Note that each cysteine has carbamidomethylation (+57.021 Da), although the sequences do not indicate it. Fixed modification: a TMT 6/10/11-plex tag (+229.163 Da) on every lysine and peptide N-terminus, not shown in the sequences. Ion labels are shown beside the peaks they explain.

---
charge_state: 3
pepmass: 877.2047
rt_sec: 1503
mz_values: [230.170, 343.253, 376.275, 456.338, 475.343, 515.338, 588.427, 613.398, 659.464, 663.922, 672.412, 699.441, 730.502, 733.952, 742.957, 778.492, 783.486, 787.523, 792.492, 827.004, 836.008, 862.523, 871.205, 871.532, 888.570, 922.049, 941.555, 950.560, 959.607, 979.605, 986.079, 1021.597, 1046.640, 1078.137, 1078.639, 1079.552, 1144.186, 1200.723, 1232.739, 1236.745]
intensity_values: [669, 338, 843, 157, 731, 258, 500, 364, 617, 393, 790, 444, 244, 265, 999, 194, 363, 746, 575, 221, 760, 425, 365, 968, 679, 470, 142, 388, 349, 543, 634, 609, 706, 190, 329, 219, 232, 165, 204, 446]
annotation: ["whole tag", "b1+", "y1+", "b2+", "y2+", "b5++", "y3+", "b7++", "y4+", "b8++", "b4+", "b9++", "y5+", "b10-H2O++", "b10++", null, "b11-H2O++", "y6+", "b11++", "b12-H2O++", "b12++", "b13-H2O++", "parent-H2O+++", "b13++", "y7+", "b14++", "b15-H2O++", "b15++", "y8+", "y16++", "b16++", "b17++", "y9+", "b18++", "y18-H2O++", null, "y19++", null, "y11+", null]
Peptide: LLTDKPVTASVSATGAAIVK - very high, 99%
PTMs: only the fixed ones
Share of listed intensity explained: 94%
Backbone bonds with an ion: 17 of 19
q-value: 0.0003
Neutral mass: 2628.592 Da
Order taken from the database: T3-D4, P6-V7

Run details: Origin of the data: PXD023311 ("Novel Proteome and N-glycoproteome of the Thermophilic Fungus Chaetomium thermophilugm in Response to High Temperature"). This sample is of Thermochaetoides thermophila origin. Sample conditions: strain: CGMCC 3.17990; material: mycelium; medium: CCM medium; time: 3 days growth; temperature: 30, 50 and 55 °C mixed in one TMT set; fraction: 6. For digestion, trypsin was used. MS/MS on Q Exactive Plus, fragmentation by HCD.